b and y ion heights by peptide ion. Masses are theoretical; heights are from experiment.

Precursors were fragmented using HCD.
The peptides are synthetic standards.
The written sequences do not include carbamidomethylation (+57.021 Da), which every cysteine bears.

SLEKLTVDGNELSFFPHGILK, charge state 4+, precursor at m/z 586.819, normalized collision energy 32
```text
147.113: 20 [y1]
187.144: 11 [y3 2+]
201.123: 44 [b2]
260.197: 15 [y2]
284.184: 5 [y5 2+]
332.711: 15 [y6 2+]
373.281: 3 [y3]
406.245: 19 [y7 2+]
430.302: 18 [y4]
458.261: 4 [b4]
479.779: 7 [y8 2+]
523.295: 24 [y9 2+]
567.361: 13 [y5]
571.345: 13 [b5]
579.837: 15 [y10 2+]
593.801: 8 [b11 2+]
644.358: 6 [y11 2+]
664.414: 100 [y6]
672.393: 26 [b6]
701.380: 4 [y12 2+]
715.384: 2 [y19 3+]
729.891: 5 [y13 2+]
767.393: 3 [b14 2+]
771.461: 8 [b7]
787.404: 9 [y14 2+]
811.482: 35 [y7]
886.488: 5 [b8]
943.509: 5 [b9]
958.551: 16 [y8]
1045.583: 32 [y9]
1057.552: 5 [b10]
1158.667: 6 [y10]
1186.595: 4 [b11]
```

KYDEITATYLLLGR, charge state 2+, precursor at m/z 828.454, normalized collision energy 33
```text
175.119: 11 [y1]
232.140: 14 [y2]
292.166: 19 [b2]
345.224: 13 [y3]
407.193: 25 [b3]
458.309: 14 [y4]
461.729: 1 [b8 2+]
536.235: 15 [b4]
571.393: 11 [y5]
649.319: 19 [b5]
734.456: 18 [y6]
750.367: 5 [b6]
821.404: 5 [b7]
835.504: 32 [y7]
906.541: 41 [y8]
922.452: 3 [b8]
1007.588: 100 [y9]
1085.515: 2 [b9]
1120.672: 33 [y10]
1198.599: 3 [b10]
1249.715: 19 [y11]
1311.683: 1 [b11]
1364.742: 37 [y12]
1527.805: 7 [y13]
```

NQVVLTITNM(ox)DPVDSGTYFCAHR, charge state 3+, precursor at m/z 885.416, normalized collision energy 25
```text
175.119: 5 [y1]
243.109: 84 [b2]
312.178: 3 [y2]
342.177: 74 [b3]
383.215: 3 [y3]
427.192: 1 [y6 2+]
441.246: 32 [b4]
543.246: 5 [y4]
549.743: 4 [y9 2+]
554.330: 13 [b5]
607.256: 3 [y10 2+]
655.377: 8 [b6]
690.314: 6 [y5]
705.317: 14 [y12 2+]
762.830: 5 [y13 2+]
768.461: 1 [b7]
836.348: 9 [y14 2+]
853.377: 6 [y6]
893.370: 21 [y15 2+]
943.893: 64 [y16 2+]
1000.435: 33 [y17 2+]
1011.447: 6 [y8]
1050.959: 80 [y18 2+]
1098.479: 18 [y9]
1107.501: 95 [y19 2+]
1130.587: 1 [b10]
1157.036: 100 [y20 2+]
1206.570: 68 [y21 2+]
1213.505: 9 [y10]
1409.627: 20 [y12]
1524.654: 4 [y13]
```

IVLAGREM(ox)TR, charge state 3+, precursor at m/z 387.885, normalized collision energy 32
```text
175.119: 23 [y1]
213.160: 31 [b2]
276.167: 5 [y2]
383.187: 7 [y6 2+]
418.706: 26 [y7 2+]
423.202: 2 [y3]
443.744: 97 [b8 2+]
475.248: 100 [y8 2+]
524.782: 39 [y9 2+]
552.245: 3 [y4]
```

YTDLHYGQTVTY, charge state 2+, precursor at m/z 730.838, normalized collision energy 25
```text
182.081: 22 [y1]
265.118: 12 [b2]
283.129: 100 [y2]
380.145: 3 [b3]
382.197: 2 [y3]
483.245: 1 [y4]
484.727: 1 [y8 2+]
489.719: 3 [b8 2+]
493.229: 1 [b4]
540.243: 13 [b9 2+]
589.777: 6 [b10 2+]
611.304: 1 [y5]
630.288: 8 [b5]
640.301: 31 [b11 2+]
649.307: 1 [y11 2+]
668.325: 1 [y6]
793.352: 7 [b6]
831.388: 1 [y7]
850.373: 3 [b7]
968.447: 1 [y8]
978.432: 12 [b8]
1079.479: 19 [b9]
1081.531: 1 [y9]
1178.548: 33 [b10]
1196.558: 3 [y10]
1279.595: 5 [b11]
1297.606: 1 [y11]
```

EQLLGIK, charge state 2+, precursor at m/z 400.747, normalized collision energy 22
```text
147.113: 17 [y1]
258.108: 5 [b2]
260.197: 5 [y2]
272.197: 3 [y5 2+]
317.218: 100 [y3]
336.226: 2 [y6 2+]
371.193: 2 [b3]
430.302: 46 [y4]
541.298: 1 [b5]
543.386: 48 [y5]
671.445: 2 [y6]
```

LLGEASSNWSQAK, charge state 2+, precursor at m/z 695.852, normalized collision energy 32
```text
147.113: 8 [y1]
218.150: 14 [y2]
227.175: 65 [b2]
284.197: 26 [b3]
346.208: 12 [y3]
367.185: 1 [y6 2+]
410.701: 1 [y7 2+]
413.239: 9 [b4]
433.241: 39 [y4]
454.217: 1 [y8 2+]
484.277: 2 [b5]
489.736: 2 [y9 2+]
554.257: 1 [y10 2+]
571.309: 1 [b6]
582.768: 1 [y11 2+]
619.320: 18 [y5]
639.310: 4 [y12 2+]
733.363: 14 [y6]
772.384: 1 [b8]
820.395: 28 [y7]
907.427: 54 [y8]
958.463: 1 [b9]
978.464: 54 [y9]
1045.495: 1 [b10]
1107.506: 10 [y10]
1164.528: 100 [y11]
1277.612: 6 [y12]
```

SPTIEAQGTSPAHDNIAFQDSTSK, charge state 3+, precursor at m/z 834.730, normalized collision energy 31
```text
147.113: 24 [y1]
185.092: 49 [b2]
234.145: 29 [y2]
269.129: 12 [y5 2+]
286.140: 57 [b3]
335.193: 10 [y3]
399.224: 15 [b4]
422.225: 48 [y4]
528.266: 33 [b5]
537.251: 33 [y5]
599.304: 25 [b6]
665.310: 26 [y6]
681.818: 29 [y12 2+]
727.362: 16 [b7]
765.863: 45 [y14 2+]
812.378: 41 [y7]
859.903: 45 [y16 2+]
883.416: 54 [y8]
888.413: 92 [y17 2+]
952.443: 28 [y18 2+]
987.961: 99 [y19 2+]
996.500: 13 [y9]
1052.483: 100 [y20 2+]
1109.025: 35 [y21 2+]
1110.543: 26 [y10]
1159.548: 35 [y22 2+]
1225.570: 20 [y11]
1362.628: 19 [y12]
1530.718: 27 [y14]
```

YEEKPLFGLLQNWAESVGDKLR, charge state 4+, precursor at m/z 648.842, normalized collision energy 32
```text
175.119: 17 [y1]
293.113: 25 [b2]
487.767: 26 [y9 2+]
580.807: 38 [y10 2+]
588.346: 47 [y5]
637.828: 38 [y11 2+]
649.355: 100 [y17 3+]
687.415: 23 [y6]
701.857: 72 [y12 2+]
758.399: 44 [y13 2+]
760.388: 20 [b6]
774.447: 49 [y7]
843.452: 31 [y15 2+]
903.489: 41 [y8]
964.477: 48 [b8]
974.527: 42 [y9]
1077.562: 43 [b9]
1190.646: 19 [b10]
1274.649: 21 [y11]
```

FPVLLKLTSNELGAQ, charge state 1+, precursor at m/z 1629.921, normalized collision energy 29
```text
457.281: 31 [b4]
570.365: 56 [b5]
698.460: 54 [b6]
811.544: 99 [b7]
912.592: 63 [b8]
999.624: 28 [b9]
1060.563: 35 [y10]
1113.667: 37 [b10]
1242.709: 91 [b11]
1355.793: 100 [b12]
1412.815: 41 [b13]
1483.852: 91 [b14]
```

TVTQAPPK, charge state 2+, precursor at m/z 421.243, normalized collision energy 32
```text
147.113: 11 [y1]
201.123: 22 [b2]
244.166: 13 [y2]
341.218: 100 [y3]
412.255: 28 [y4]
641.362: 85 [y6]
```

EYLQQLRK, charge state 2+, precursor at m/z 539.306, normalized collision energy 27
```text
147.113: 15 [y1]
293.113: 62 [b2]
303.214: 17 [y2]
336.711: 10 [y5 2+]
393.253: 74 [y6 2+]
406.197: 14 [b3]
416.298: 22 [y3]
466.253: 4 [b7 2+]
474.785: 43 [y7 2+]
534.256: 5 [b4]
544.357: 68 [y4]
662.314: 3 [b5]
672.415: 100 [y5]
775.398: 1 [b6]
785.499: 83 [y6]
931.500: 19 [b7]
948.562: 2 [y7]
```